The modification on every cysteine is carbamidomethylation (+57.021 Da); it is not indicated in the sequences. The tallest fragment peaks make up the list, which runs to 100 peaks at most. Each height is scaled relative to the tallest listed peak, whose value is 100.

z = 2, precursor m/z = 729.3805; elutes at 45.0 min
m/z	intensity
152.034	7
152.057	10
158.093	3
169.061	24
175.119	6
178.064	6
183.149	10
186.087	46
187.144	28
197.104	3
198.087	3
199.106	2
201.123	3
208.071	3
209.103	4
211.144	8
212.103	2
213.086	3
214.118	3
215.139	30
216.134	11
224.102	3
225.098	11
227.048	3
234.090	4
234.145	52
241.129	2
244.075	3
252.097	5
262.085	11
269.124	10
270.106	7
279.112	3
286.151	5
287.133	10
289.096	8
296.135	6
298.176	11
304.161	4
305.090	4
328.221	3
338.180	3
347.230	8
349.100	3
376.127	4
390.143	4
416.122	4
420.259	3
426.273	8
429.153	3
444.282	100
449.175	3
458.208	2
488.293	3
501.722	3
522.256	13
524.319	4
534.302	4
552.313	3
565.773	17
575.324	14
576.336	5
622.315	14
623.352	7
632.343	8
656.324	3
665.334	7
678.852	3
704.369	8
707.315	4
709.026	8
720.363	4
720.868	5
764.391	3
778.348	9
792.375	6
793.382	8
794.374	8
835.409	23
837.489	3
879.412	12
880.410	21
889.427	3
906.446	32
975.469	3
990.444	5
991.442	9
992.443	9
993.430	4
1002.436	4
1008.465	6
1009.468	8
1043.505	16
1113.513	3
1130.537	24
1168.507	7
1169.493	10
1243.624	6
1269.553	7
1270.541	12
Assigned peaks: 488.293 y4 | 575.324 y5 | 704.369 y6 | 835.409 y7 | 906.446 y8 | 1043.505 y9 | 522.256 y9(2+) | 1130.537 y10 | 565.773 y10(2+) | 1243.624 y11 | 622.315 y11(2+) | 678.852 y12(2+) | 215.139 b2 | 328.221 b3 | 552.313 b5 | 623.352 b6 | 656.324 b12(2+) | 889.427 y8-NH3 | 1113.513 y10-NH3 | 534.302 b5-H2O | 1009.468 b10-H2O | 187.144 a2 | 524.319 a5 | 720.868 prec-NH3(2+) | 296.135 internal-SHA | 338.180 internal-ISH
Peptide call: TLISHAMESGQRK, probability 99%
Theoretical neutral mass: 1456.7456 Da
Precursor error: +0.5 ppm
Intensity explained: 31%
Protein: Sulfur oxidation Z protein (soxZ, Q5LUQ8)
Species: Ruegeria pomeroyi

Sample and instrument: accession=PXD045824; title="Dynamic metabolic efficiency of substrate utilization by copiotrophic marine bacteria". Organisms in this study: Alteromonas macleodii and Ruegeria pomeroyi DSS-3. Sample conditions: strain: DSS-3; material: cells; medium: glucose + acetate. Proteolysis was carried out with trypsin. Acquisition instrument: Orbitrap Fusion.